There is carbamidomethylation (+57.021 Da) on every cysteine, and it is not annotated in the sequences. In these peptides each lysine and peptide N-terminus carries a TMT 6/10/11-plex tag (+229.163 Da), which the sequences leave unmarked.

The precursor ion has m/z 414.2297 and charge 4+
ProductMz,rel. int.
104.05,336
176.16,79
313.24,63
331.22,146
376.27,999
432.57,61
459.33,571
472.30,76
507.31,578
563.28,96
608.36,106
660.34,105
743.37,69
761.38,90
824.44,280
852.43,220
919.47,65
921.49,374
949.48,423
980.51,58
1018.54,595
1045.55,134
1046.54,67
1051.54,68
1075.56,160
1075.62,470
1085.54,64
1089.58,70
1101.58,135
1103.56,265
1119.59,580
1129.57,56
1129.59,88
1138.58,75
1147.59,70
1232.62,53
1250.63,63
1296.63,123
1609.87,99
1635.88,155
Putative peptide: EISALAPPTMK plus a calcium ion in place of two protons (+37.947 Da), site not determined
Estimated confidence: fairly confident
Precursor neutral mass: 1652.890 Da
Peaks accounted for: 104.05 is immonium M, 376.27 is y(1), 507.31 is y(2), 608.36 is y(3), 824.44 is a(6), 852.43 is b(6), 921.49 is a(7), 949.48 is b(7), 1018.54 is a(8), 1046.54 is b(8), 1119.59 is a(9), 1129.57 is b(9)-H2O, 1147.59 is b(9)

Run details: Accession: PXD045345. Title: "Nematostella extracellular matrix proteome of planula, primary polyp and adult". Organism: Nematostella vectensis. The peptides come from proteins digested with trypsin. Spectrometer: Q Exactive.